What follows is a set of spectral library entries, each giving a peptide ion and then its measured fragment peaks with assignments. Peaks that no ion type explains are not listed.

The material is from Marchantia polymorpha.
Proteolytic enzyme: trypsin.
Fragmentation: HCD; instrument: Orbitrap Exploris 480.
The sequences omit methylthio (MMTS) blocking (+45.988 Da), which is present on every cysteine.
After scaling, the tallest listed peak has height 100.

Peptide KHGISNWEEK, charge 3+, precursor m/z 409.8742
```
mz=129.10 int=94 y1-H2O
mz=130.09 int=51 y1-NH3
mz=143.12 int=26 GI-CO internal
mz=147.11 int=60 y1
mz=159.09 int=100 Imm-W
mz=171.11 int=9 GI internal
mz=195.09 int=24 HG internal
mz=202.08 int=10 SN internal
mz=249.13 int=21 b2-NH3
mz=253.15 int=17 b5-H2O++
mz=258.14 int=61 y2-H2O
mz=266.16 int=17 b2
mz=276.16 int=50 y2
mz=287.63 int=24 y4-NH3++
mz=306.16 int=10 b3-NH3
mz=308.17 int=12 HGI internal
mz=316.13 int=17 WE internal
mz=323.18 int=21 b3
mz=387.19 int=74 y3-H2O
mz=405.20 int=29 y3
mz=408.27 int=8 a4
mz=436.27 int=9 b4
mz=445.17 int=7 WEE internal
mz=468.22 int=7 b8-NH3++
mz=505.29 int=8 b5-H2O
mz=523.30 int=22 b5
mz=532.74 int=8 b9-NH3++
mz=591.28 int=45 y4
mz=637.34 int=16 b6
mz=688.29 int=12 y5-NH3
mz=705.32 int=18 y5
mz=775.33 int=13 y6-NH3
mz=792.35 int=10 y6
```
Match confidence: 0.99